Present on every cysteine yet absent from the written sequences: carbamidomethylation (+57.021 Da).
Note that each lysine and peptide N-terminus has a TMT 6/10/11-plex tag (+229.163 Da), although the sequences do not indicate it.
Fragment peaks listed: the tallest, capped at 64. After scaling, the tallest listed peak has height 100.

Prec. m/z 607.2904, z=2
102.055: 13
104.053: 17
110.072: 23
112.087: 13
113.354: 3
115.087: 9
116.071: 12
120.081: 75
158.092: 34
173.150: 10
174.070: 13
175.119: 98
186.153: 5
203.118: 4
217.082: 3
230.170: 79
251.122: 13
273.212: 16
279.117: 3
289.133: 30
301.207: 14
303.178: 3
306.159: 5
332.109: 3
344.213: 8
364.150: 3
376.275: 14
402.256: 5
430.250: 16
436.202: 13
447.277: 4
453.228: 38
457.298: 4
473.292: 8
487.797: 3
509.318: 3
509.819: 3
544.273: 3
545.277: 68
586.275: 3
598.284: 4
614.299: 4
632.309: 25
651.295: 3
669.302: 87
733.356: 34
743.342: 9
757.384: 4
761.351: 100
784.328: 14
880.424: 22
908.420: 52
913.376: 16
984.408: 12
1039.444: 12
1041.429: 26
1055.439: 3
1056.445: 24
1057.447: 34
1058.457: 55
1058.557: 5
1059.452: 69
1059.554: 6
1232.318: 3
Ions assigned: 175.119 -> y1 +R | 306.159 -> y2 +M | 453.228 -> y3 +F | 669.302 -> y5 +SE | 784.328 -> y6 +N[Deamidated] | 913.376 -> y7 +E | 301.207 -> b1 +A | 430.250 -> b2 +E | 545.277 -> b3 +N[Deamidated] | 632.309 -> b4 +S | 761.351 -> b5 +E | 908.420 -> b6 +F | 158.092 -> y1-NH3 | 289.133 -> y2-NH3 | 436.202 -> y3-NH3 | 651.295 -> y5-H2O | 614.299 -> b4-H2O | 743.342 -> b5-H2O | 273.212 -> a1 | 402.256 -> a2 | 733.356 -> a5 | 880.424 -> a6 | 598.284 -> precursor-H2O 2+ | 217.082 -> int. SE | 251.122 -> int. FM-CO | 279.117 -> int. FM | 332.109 -> int. EN[Deamidated]S | 364.150 -> int. SEF | 102.055 -> Imm-E | 104.053 -> Imm-M | 112.087 -> Imm-R-NH3 | 120.081 -> Imm-F | 230.170 -> whole tag
Call: AEN[Deamidated]SEFMR, high, 99%
Molecular formula: C48[13C]4H81N12[15N]O18S
Matched intensity: 71%
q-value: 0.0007
Source protein: Heme oxygenase 1 (Hmox1, P06762)
Organism: Rattus norvegicus
Precursor neutral mass: 1212.566 Da

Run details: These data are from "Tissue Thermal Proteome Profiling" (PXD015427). Sample species: Rattus norvegicus. Digestion was done with trypsin. Precursors were fragmented using HCD; instrument: Q Exactive.